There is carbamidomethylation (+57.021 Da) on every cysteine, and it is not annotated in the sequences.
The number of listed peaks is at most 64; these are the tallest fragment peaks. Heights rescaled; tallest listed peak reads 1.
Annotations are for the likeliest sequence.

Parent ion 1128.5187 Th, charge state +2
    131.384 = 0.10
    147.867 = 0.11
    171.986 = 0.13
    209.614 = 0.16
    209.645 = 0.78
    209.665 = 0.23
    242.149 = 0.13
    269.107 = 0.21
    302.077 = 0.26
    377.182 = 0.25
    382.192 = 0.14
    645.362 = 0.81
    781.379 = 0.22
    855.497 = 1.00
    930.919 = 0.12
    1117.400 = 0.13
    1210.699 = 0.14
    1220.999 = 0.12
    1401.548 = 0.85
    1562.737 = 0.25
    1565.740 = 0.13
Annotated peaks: 269.107 [b2], 382.192 [b3], 645.362 [y6], 855.497 [y8], 1117.400 [b9], 1401.548 [b12]
Peptide candidates: {"HMIEDDCTDNGIPLPNVTSK": "90%"}
Modifications: only the fixed ones | Elemental formula: C93H150N26O35S2 | Monoisotopic mass: 2255.0198 Da | Precursor mass error: +1.3 ppm | Measured neutral mass: 2255.023 Da

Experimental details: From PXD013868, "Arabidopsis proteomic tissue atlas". Organism of origin: Arabidopsis thaliana. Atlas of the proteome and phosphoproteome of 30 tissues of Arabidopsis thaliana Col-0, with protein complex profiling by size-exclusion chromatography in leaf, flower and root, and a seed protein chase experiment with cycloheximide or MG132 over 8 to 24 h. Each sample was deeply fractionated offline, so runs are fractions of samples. Conditions of this sample: strain: Columbia-0; genotype: wild type. Peptides were produced with trypsin as the protease. Acquired on Q Exactive HF with HCD.